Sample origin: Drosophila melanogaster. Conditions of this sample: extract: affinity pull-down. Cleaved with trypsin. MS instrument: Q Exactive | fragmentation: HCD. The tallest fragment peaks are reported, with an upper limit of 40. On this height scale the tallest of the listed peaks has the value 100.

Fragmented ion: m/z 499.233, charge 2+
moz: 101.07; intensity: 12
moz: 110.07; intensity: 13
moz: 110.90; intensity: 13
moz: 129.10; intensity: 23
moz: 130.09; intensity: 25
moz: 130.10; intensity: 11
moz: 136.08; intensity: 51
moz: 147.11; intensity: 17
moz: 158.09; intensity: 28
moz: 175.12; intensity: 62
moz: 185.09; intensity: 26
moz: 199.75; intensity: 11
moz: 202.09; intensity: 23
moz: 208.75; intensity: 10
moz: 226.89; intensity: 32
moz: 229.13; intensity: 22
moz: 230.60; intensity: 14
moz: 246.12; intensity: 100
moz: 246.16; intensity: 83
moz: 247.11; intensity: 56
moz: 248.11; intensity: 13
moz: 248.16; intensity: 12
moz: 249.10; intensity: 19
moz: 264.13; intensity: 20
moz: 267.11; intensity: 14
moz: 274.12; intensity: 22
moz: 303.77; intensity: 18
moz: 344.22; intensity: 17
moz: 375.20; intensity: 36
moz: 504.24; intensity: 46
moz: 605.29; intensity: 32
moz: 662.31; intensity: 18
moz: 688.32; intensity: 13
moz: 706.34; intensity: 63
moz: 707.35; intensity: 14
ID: QYTTEEAR 0.99
Mods: none
Backbone bonds with an ion: 6 of 7
Organism: Drosophila melanogaster
Neutral mass: 996.451 Da
Peak identities: 101.07 a1, 136.08 imm Y, 158.09 y1-NH3, 175.12 y1, 229.13 y2-NH3, 246.16 y2, 264.13 a2, 274.12 b2-H2O, 375.20 y3, 504.24 y4, 605.29 y5, 706.34 y6